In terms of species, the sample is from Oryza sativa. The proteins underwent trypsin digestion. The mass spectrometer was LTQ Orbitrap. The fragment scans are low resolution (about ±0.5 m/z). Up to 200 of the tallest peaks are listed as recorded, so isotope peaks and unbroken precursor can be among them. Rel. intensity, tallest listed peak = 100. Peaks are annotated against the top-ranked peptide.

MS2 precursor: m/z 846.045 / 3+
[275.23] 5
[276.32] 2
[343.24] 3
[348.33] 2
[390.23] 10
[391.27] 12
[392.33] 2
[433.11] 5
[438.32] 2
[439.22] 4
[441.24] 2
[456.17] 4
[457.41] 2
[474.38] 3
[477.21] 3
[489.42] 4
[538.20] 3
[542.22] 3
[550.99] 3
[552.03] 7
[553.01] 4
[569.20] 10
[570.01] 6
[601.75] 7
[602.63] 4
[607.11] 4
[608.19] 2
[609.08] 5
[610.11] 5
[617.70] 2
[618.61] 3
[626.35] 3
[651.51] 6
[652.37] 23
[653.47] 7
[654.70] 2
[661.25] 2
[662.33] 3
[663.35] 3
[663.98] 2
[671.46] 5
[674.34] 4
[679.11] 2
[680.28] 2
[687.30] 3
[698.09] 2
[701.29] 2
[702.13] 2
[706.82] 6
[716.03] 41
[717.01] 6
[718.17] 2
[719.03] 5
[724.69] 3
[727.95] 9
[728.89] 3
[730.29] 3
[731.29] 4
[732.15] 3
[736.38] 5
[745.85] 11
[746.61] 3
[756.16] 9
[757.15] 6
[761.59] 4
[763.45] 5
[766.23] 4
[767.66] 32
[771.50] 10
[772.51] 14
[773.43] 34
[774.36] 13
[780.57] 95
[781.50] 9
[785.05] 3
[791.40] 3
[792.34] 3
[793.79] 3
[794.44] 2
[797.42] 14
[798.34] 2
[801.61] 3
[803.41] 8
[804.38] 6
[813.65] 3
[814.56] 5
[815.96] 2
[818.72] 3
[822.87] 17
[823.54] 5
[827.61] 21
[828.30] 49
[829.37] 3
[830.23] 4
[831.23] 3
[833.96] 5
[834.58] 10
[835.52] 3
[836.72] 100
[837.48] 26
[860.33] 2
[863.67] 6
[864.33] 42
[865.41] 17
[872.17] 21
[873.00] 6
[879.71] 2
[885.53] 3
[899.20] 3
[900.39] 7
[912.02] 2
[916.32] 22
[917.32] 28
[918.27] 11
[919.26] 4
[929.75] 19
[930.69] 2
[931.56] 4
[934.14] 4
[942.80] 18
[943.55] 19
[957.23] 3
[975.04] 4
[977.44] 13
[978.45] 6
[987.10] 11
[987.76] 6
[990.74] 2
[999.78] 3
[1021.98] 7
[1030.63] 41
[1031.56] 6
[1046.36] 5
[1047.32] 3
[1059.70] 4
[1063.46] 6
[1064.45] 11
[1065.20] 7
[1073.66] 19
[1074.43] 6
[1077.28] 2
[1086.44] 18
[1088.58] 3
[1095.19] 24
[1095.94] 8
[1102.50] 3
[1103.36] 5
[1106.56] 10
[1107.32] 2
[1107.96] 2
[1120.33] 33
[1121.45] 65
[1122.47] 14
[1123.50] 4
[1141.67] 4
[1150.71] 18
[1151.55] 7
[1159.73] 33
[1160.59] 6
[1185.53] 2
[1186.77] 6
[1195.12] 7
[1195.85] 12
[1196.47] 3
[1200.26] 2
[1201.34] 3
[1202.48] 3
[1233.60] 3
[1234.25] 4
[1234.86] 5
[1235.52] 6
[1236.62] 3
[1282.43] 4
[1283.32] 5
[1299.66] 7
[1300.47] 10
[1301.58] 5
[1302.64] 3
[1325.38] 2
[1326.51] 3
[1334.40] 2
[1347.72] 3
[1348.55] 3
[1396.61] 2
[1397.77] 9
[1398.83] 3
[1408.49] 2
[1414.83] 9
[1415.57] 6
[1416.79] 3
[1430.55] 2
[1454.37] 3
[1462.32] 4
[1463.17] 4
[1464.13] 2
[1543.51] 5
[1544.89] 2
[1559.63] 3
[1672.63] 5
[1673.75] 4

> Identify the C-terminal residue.
Lysine, written K.

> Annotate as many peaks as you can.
{"391.27": "y3+", "392.33": "y3+ M+1", "477.21": "b4+", "652.37": "y5+", "653.47": "y5+ M+1", "716.03": "b12++", "745.85": "y12++", "767.66": "y6+ or y19-H2O+++", "771.50": "b13-H2O++", "773.43": "y19+++", "780.57": "b13++", "797.42": "y20+++ or b20+++", "828.30": "b14-H2O++ or b14-NH3++", "836.72": "b14++", "864.33": "y7+", "865.41": "y7+ M+1", "872.17": "y14++", "929.75": "y15++", "942.80": "b16++", "977.44": "y8+", "978.45": "y8+ M+1", "987.10": "y16++", "1030.63": "y17++", "1046.36": "b9+", "1047.32": "b9+ M+1", "1064.45": "b18-H2O++", "1073.66": "b18++", "1095.19": "y18++", "1106.56": "y9+", "1150.71": "y19-H2O++", "1159.73": "y19++", "1195.85": "b20++", "1235.52": "y10+", "1236.62": "y10+ M+1", "1430.55": "b12+", "1559.63": "b13+", "1672.63": "b14+", "1673.75": "b14+ M+1"}

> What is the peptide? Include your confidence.
FAEESDDHDRVEEIPDNFPFK
ID confidence: near certain

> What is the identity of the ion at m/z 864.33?
Ion: y7+. m/z: 864.33. Corresponds to the last 7 residues (PDNFPFK), charge 1+.

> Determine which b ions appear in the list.
b4, b9, b12, b13, b14, b16, b18 and b20.

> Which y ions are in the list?
y3, y5, y7, y8, y9, y10, y12, y14, y15, y16, y17, y18 and y19.

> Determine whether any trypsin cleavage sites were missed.
Yes; the enzyme missed 1, after R10.